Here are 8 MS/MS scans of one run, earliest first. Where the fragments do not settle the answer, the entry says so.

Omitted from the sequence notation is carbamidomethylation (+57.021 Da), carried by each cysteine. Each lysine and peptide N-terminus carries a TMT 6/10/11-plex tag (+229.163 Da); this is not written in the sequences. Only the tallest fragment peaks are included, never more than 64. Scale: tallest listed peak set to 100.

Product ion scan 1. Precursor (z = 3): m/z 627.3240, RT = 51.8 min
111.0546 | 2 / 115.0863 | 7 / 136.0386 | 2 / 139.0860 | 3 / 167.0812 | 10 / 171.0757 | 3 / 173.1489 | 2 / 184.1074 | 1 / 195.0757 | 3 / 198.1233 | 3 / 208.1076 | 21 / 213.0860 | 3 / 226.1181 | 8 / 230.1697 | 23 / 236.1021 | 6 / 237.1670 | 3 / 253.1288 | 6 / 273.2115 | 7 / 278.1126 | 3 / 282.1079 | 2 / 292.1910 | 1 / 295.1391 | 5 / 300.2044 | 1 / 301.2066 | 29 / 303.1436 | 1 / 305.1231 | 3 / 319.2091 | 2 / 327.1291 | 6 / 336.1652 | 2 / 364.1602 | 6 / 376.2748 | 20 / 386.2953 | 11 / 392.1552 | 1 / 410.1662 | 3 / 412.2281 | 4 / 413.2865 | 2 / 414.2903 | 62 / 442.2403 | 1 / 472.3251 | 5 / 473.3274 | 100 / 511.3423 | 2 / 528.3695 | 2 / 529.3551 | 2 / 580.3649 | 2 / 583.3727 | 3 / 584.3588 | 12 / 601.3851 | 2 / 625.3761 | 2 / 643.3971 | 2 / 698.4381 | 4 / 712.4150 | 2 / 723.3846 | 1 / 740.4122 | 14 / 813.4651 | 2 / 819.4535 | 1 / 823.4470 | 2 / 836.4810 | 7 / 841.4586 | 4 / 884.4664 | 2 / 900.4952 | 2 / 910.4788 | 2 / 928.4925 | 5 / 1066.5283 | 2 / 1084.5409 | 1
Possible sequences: {"ALPNN[Deamidated]T[Phospho]SSSPQPK": "medium"}
Peak annotations:
| m/z | ion |
|---|---|
| 376.2748 | y1 |
| 473.3274 | y2 |
| 237.1670 | y2^2+ |
| 601.3851 | y3 |
| 698.4381 | y4 |
| 301.2066 | b1 |
| 414.2903 | b2 |
| 511.3423 | b3 |
| 740.4122 | b5 |
| 583.3727 | y3-H2O |
| 584.3588 | y3-NH3 |
| 723.3846 | b5-NH3 |
| 823.4470 | b6-H3PO4 |
| 910.4788 | b7-H3PO4 |
| 1084.5409 | b9-H3PO4 |
| 273.2115 | a1 |
| 386.2953 | a2 |
| 712.4150 | a5 |
| 198.1233 | int. PQ-CO |
| 226.1181 | int. PQ |
| 327.1291 | int. PNN[Deamidated] |
| 230.1697 | intact tag |

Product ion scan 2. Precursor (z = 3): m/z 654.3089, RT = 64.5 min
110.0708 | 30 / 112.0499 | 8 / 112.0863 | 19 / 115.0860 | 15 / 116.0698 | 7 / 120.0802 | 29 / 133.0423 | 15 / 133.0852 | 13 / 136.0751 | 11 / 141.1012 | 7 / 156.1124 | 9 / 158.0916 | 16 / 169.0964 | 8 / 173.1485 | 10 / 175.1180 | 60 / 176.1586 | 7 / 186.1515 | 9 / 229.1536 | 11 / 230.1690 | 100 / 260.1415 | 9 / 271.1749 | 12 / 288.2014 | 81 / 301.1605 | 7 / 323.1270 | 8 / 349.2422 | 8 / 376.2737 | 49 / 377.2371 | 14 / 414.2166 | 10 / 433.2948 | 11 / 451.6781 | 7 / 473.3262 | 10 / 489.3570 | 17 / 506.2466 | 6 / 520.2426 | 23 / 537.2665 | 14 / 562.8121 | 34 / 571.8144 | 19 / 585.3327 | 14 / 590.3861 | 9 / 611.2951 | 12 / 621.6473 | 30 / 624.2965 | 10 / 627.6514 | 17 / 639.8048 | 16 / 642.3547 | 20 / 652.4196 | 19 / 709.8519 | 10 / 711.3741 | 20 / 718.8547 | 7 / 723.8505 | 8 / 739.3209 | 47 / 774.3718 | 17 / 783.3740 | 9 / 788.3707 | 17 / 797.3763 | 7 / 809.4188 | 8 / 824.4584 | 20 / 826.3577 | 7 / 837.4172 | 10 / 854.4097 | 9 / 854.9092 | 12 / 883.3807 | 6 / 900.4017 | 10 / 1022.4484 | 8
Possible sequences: {"FCS[Phospho]N[Deamidated]SGRLSGPAELR": "medium", "FCSNSGRLS[Phospho]GPAELR at M+1": "very low"}
Peak annotations (first sequence):
| m/z | ion |
|---|---|
| 175.1180 | y1 |
| 288.2014 | y2 |
| 585.3327 | y5 |
| 642.3547 | y6 |
| 571.8144 | y11^2+ |
| 377.2371 | b1 |
| 537.2665 | b2 |
| 158.0916 | y1-NH3 |
| 271.1749 | y2-NH3 |
| 711.3741 | y7-H2O |
| 824.4584 | y8-H2O |
| 562.8121 | y11-H2O^2+ |
| 611.2951 | b9-H3PO4^2+ |
| 639.8048 | b10-H3PO4^2+ |
| 723.8505 | b12-H3PO4^2+ |
| 788.3707 | b13-H3PO4^2+ |
| 349.2422 | a1 |
| 621.6473 | prec-H3PO4^3+ |
| 141.1012 | int. PA-CO |
| 169.0964 | int. PA |
| 301.1605 | int. SGR |
| 112.0863 | imm R-NH3 |
| 120.0802 | imm F |
| 133.0423 | imm C(cam) |
| 230.1690 | intact tag |

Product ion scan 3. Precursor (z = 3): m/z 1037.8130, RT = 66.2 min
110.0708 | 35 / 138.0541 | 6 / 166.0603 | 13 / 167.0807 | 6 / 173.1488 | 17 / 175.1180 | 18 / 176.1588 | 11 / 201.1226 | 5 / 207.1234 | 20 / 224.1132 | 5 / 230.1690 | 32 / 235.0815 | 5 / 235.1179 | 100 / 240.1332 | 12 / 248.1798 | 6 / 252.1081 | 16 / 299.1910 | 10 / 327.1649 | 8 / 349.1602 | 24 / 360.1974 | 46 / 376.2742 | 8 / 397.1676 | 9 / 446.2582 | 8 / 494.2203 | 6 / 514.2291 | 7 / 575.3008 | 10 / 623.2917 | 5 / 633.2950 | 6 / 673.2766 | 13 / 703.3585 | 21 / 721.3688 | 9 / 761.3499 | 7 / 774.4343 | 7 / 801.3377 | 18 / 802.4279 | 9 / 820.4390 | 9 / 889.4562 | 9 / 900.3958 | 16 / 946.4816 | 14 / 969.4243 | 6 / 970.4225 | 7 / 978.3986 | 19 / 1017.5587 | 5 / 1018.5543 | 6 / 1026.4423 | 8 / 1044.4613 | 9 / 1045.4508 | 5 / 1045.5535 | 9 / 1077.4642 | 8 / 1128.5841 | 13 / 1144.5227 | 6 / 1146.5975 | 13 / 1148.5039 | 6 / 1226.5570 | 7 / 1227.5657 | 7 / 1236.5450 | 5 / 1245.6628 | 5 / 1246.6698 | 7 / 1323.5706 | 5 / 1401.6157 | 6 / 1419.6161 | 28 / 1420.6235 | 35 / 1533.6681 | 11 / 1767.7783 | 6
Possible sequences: {"S[Phospho]FEQVSGVTVPHNPSSAVGCGAGTDANR at M+1": "high"}
Peak annotations:
| m/z | ion |
|---|---|
| 175.1180 | y1 |
| 360.1974 | y3 |
| 633.2950 | y6 |
| 761.3499 | y8 |
| 978.3986 | y10 |
| 1077.4642 | y11 |
| 1148.5039 | y12 |
| 1419.6161 | y15 |
| 1533.6681 | y16 |
| 1767.7783 | y18 |
| 397.1676 | b1 |
| 673.2766 | b3 |
| 801.3377 | b4 |
| 900.3958 | b5 |
| 1044.4613 | b7 |
| 1401.6157 | y15-H2O |
| 446.2582 | b2-H3PO4 |
| 575.3008 | b3-H3PO4 |
| 703.3585 | b4-H3PO4 |
| 802.4279 | b5-H3PO4 |
| 889.4562 | b6-H3PO4 |
| 969.4243 | b6-H2O |
| 970.4225 | b6-NH3 |
| 946.4816 | b7-H3PO4 |
| 1026.4423 | b7-H2O |
| 1045.5535 | b8-H3PO4 |
| 1146.5975 | b9-H3PO4 |
| 1226.5570 | b9-H2O |
| 1245.6628 | b10-H3PO4 |
| 201.1226 | int. VT |
| 207.1234 | int. PH-CO |
| 224.1132 | int. HN-CO |
| 235.1179 | int. PH |
| 252.1081 | int. HN |
| 349.1602 | int. PHN |
| 110.0708 | imm H |
| 230.1690 | intact tag |
| 1227.5657 | b9-H2O isotope |
| 1246.6698 | b10-H3PO4 isotope |
| 1420.6235 | y15 isotope |

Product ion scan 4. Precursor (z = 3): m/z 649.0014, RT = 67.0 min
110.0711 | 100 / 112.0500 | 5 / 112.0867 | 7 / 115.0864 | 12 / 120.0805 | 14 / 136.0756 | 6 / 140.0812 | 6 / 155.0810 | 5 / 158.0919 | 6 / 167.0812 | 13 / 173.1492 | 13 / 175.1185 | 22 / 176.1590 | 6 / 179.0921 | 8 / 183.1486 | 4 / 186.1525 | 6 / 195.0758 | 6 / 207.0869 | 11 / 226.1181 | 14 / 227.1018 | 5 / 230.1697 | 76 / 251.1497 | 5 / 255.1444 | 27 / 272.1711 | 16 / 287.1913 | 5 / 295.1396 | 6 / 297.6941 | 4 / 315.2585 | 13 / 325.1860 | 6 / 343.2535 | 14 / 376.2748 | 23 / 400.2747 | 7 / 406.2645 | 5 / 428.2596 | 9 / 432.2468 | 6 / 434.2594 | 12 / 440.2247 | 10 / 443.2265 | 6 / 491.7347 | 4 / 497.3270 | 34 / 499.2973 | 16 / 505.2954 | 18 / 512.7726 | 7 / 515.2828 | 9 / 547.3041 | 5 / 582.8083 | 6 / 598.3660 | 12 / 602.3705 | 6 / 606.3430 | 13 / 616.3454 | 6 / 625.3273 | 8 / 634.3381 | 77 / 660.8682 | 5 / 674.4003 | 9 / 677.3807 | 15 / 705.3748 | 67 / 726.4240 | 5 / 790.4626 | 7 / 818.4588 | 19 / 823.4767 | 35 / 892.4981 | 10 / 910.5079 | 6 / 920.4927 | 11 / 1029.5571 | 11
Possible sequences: {"GFAEAIHS[Phospho]PQVAGVPR": "high"}
Peak annotations:
| m/z | ion |
|---|---|
| 175.1185 | y1 |
| 272.1711 | y2 |
| 428.2596 | y4 |
| 499.2973 | y5 |
| 598.3660 | y6 |
| 726.4240 | y7 |
| 823.4767 | y8 |
| 287.1913 | b1 |
| 434.2594 | b2 |
| 505.2954 | b3 |
| 634.3381 | b4 |
| 705.3748 | b5 |
| 818.4588 | b6 |
| 158.0919 | y1-NH3 |
| 255.1444 | y2-NH3 |
| 892.4981 | y9-H3PO4 |
| 1029.5571 | y10-H3PO4 |
| 515.2828 | y10-H3PO4^2+ |
| 512.7726 | b8-H3PO4^2+ |
| 625.3273 | b10-H3PO4^2+ |
| 406.2645 | a2 |
| 606.3430 | a4 |
| 677.3807 | a5 |
| 790.4626 | a6 |
| 616.3454 | prec-H3PO4^3+ |
| 226.1181 | int. PQ |
| 251.1497 | int. IH |
| 325.1860 | int. PQV |
| 110.0711 | imm H |
| 112.0867 | imm R-NH3 |
| 120.0805 | imm F |
| 230.1697 | intact tag |

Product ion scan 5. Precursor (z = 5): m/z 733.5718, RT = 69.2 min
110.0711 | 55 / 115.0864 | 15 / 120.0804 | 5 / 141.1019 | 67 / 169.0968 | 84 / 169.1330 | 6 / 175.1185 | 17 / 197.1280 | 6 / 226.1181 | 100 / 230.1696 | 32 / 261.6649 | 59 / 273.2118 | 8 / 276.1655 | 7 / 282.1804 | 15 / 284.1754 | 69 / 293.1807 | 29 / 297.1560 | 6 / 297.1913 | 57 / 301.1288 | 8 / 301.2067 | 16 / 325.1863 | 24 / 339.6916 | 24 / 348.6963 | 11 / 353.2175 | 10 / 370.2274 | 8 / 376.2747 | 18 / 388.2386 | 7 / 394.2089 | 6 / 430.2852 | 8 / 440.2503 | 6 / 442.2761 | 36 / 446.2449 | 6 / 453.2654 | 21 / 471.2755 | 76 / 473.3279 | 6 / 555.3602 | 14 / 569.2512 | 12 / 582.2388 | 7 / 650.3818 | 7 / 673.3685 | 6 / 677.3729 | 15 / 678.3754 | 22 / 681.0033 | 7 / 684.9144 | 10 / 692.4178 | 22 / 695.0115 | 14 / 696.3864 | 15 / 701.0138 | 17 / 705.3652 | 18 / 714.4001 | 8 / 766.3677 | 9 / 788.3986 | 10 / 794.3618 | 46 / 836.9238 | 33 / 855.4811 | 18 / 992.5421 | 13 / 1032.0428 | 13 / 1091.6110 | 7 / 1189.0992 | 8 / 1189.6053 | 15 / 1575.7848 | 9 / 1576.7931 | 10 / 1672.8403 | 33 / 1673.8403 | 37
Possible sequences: {"AST[Phospho]PQPAPAGVPALASQHPPEEEVHYHLPVAR at M+1": "fairly high"}
Peak annotations:
| m/z | ion |
|---|---|
| 175.1185 | y1 |
| 442.2761 | y4 |
| 555.3602 | y5 |
| 692.4178 | y6 |
| 855.4811 | y7 |
| 992.5421 | y8 |
| 1091.6110 | y9 |
| 1575.7848 | y13 |
| 788.3986 | y13^2+ |
| 1672.8403 | y14 |
| 836.9238 | y14^2+ |
| 1189.0992 | y21^2+ |
| 301.2067 | b1 |
| 388.2386 | b2 |
| 569.2512 | b3 |
| 794.3618 | b5 |
| 370.2274 | b2-H2O |
| 471.2755 | b3-H3PO4 |
| 696.3864 | b5-H3PO4 |
| 273.2118 | a1 |
| 766.3677 | a5 |
| 226.1181 | int. PAG |
| 282.1804 | int. PAL |
| 297.1560 | int. QPA |
| 325.1863 | int. PAGV |
| 353.2175 | int. PALA |
| 394.2089 | int. PQPA |
| 440.2503 | int. PALAS |
| 582.2388 | int. PPEEE |
| 110.0711 | imm H |
| 230.1696 | intact tag |
| 1189.6053 | y21^2+ isotope |
| 1576.7931 | y13 isotope |
| 1673.8403 | y14 isotope |

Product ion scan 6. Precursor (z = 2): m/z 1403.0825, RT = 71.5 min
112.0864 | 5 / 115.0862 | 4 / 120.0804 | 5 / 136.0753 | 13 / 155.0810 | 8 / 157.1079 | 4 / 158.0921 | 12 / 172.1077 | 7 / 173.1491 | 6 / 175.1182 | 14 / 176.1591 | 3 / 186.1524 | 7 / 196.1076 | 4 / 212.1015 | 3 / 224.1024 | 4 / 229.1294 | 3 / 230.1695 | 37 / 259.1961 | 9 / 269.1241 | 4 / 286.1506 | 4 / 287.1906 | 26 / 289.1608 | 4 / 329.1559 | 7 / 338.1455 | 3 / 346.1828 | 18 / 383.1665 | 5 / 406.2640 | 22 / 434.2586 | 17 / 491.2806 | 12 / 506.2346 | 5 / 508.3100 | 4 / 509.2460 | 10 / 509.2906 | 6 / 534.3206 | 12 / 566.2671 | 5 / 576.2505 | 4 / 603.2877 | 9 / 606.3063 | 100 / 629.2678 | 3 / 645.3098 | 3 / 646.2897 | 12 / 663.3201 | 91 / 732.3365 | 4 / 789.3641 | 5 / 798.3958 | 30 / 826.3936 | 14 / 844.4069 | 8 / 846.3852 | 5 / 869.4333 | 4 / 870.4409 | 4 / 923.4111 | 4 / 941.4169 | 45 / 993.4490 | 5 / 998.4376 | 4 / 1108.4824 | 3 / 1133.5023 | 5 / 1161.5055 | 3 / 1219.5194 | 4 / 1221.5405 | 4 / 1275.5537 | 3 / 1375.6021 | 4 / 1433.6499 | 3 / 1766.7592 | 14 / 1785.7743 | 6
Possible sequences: {"GFGDGYNGYGGGPGGGNFGGS[Phospho]PGYGGGR at M+1": "high"}
Peak annotations:
| m/z | ion |
|---|---|
| 175.1182 | y1 |
| 289.1608 | y3 |
| 346.1828 | y4 |
| 509.2460 | y5 |
| 566.2671 | y6 |
| 287.1906 | b1 |
| 434.2586 | b2 |
| 491.2806 | b3 |
| 606.3063 | b4 |
| 826.3936 | b6 |
| 157.1079 | y1-H2O |
| 158.0921 | y1-NH3 |
| 329.1559 | y4-NH3 |
| 646.2897 | y7-NH3 |
| 732.3365 | y8-H3PO4 |
| 789.3641 | y9-H3PO4 |
| 846.3852 | y10-H3PO4 |
| 993.4490 | y11-H3PO4 |
| 1221.5405 | y14-H3PO4 |
| 1375.6021 | y16-H3PO4 |
| 1766.7592 | y21-H3PO4 |
| 923.4111 | b7-NH3 |
| 259.1961 | a1 |
| 406.2640 | a2 |
| 798.3958 | a6 |
| 155.0810 | int. GP |
| 212.1015 | int. GGP |
| 269.1241 | int. GGGP |
| 383.1665 | int. PGGGN |
| 112.0864 | imm R-NH3 |
| 120.0804 | imm F |
| 136.0753 | imm Y |
| 230.1695 | intact tag |

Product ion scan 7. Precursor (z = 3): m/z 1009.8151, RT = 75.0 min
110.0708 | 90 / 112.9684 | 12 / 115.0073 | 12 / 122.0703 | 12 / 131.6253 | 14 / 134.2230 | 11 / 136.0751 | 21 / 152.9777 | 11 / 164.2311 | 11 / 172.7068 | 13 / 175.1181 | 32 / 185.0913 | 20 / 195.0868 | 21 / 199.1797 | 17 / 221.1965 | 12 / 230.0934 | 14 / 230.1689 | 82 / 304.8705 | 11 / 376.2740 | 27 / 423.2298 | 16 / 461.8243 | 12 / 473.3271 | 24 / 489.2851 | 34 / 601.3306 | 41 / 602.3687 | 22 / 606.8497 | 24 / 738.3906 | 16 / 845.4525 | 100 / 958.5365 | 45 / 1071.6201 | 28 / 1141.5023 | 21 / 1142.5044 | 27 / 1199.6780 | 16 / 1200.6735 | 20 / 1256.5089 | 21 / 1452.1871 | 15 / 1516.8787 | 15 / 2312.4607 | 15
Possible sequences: {"TGTLQDLIQHGS[Phospho]PIN[Deamidated]NECHPSLER at M+1": "medium", "TGTLQDLIQHGS[Phospho]PINNECHPSLER at M+2": "very low"}
Peak annotations (first sequence):
| m/z | ion |
|---|---|
| 175.1181 | y1 |
| 601.3306 | y5 |
| 738.3906 | y6 |
| 1141.5023 | y9 |
| 489.2851 | b3 |
| 602.3687 | b4 |
| 845.4525 | b6 |
| 958.5365 | b7 |
| 1071.6201 | b8 |
| 1199.6780 | b9 |
| 185.0913 | int. PS |
| 195.0868 | int. HG |
| 110.0708 | imm H |
| 230.1689 | intact tag |
| 1142.5044 | y9 isotope |
| 1200.6735 | b9 isotope |

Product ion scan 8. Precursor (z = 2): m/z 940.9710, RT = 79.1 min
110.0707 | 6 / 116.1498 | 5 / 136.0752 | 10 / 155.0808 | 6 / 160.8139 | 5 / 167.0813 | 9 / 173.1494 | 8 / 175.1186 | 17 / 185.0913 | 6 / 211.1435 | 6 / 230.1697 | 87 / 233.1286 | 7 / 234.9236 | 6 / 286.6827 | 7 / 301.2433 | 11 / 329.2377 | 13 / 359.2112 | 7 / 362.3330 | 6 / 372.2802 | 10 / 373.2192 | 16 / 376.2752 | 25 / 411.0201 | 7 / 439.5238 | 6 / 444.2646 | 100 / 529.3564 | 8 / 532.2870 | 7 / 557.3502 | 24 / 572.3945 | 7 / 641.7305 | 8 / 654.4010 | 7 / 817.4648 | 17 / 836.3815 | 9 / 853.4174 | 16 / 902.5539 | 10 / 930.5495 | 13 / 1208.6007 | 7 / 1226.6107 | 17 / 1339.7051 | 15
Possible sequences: {"VDLPYIPAENS[Phospho]PTR": "high"}
Peak annotations:
| m/z | ion |
|---|---|
| 175.1186 | y1 |
| 373.2192 | y3 |
| 329.2377 | b1 |
| 444.2646 | b2 |
| 557.3502 | b3 |
| 654.4010 | b4 |
| 817.4648 | b5 |
| 930.5495 | b6 |
| 853.4174 | y8-H3PO4 |
| 1226.6107 | y11-H3PO4 |
| 1339.7051 | y12-H3PO4 |
| 301.2433 | a1 |
| 529.3564 | a3 |
| 902.5539 | a6 |
| 211.1435 | int. LP |
| 136.0752 | imm Y |
| 230.1697 | intact tag |

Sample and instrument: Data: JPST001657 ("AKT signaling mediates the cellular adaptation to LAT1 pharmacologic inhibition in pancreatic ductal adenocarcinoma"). This sample is of Homo sapiens origin. The peptides result from digestion with trypsin. Acquisition was done on Q Exactive.